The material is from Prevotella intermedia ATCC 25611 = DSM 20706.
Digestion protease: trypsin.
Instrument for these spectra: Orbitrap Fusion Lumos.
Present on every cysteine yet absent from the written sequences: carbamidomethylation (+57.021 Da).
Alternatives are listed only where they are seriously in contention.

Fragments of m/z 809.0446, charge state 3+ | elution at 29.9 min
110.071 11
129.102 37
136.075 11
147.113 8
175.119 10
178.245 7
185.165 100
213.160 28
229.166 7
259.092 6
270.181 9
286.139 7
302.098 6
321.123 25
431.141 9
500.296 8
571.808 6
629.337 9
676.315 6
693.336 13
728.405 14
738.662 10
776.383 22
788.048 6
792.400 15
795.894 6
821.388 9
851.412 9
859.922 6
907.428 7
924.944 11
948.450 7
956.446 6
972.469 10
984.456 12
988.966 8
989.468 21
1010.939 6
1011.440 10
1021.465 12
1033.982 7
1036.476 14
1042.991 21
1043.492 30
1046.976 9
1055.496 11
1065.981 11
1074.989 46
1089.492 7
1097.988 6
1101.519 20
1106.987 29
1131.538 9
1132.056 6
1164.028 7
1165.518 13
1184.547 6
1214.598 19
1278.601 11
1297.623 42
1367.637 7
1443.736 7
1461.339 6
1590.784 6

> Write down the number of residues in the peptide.
It contains 20 residues.

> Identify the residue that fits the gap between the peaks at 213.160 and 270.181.
Here the gap is 57.021, a match for glycine (G) with its residue mass of 57.021.

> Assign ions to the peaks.
147.11 = y1, 693.34 = y5, 792.40 = y6, 907.43 = y7, 1036.48 = y8, 1165.52 = y9, 1278.60 = y10, 956.45 = y15++, 1106.99 = y18++, 213.16 = b2, 270.18 = b3, 129.10 = y1-H2O, 500.30 = y4-CH4SO, 629.34 = y5-CH4SO, 676.32 = y5-NH3, 728.41 = y6-CH4SO, 972.47 = y8-CH4SO, 1101.52 = y9-CH4SO, 1214.60 = y10-CH4SO, 1443.74 = y12-CH4SO, 1590.78 = y13-CH4SO, 1074.99 = y18-CH4SO++, 1097.99 = y18-H2O++, 185.17 = a2, 286.14 = internal LGD, 302.10 = internal GDE, 431.14 = internal GDEE

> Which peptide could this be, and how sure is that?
{"VLGDEEQM(+15.99)TKLEEDVENM(+15.99)RK": 0.99}

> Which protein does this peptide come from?
PhoH-like protein (PIOMA14_I_0266, A0A0S3UH94), residues 45 to 64.